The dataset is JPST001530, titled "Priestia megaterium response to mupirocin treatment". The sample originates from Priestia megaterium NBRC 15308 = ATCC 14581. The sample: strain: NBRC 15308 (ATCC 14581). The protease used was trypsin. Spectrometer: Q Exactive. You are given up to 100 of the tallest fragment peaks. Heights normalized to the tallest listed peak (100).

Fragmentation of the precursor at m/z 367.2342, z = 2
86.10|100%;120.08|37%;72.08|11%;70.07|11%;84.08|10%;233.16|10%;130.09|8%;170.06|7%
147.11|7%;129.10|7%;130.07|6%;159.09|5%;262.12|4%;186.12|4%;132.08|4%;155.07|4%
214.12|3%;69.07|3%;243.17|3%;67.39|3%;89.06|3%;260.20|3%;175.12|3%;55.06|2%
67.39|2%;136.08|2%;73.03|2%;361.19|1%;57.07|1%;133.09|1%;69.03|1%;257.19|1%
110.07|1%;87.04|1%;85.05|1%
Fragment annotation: y1 +K (147.11) | y2 +I (260.20) | b3 +AAA (214.12) | b4 +F (361.19) | y1-H2O (129.10) | y1-NH3 (130.09) | y2-NH3 (243.17) | a3 (186.12) | K-NH3 immonium (84.08) | L/I immonium (86.10) | F immonium (120.08)
Matches: {"AAAFIIK": "45%", "AAAFLIK": "45%"}
Precursor neutral mass: 732.454 Da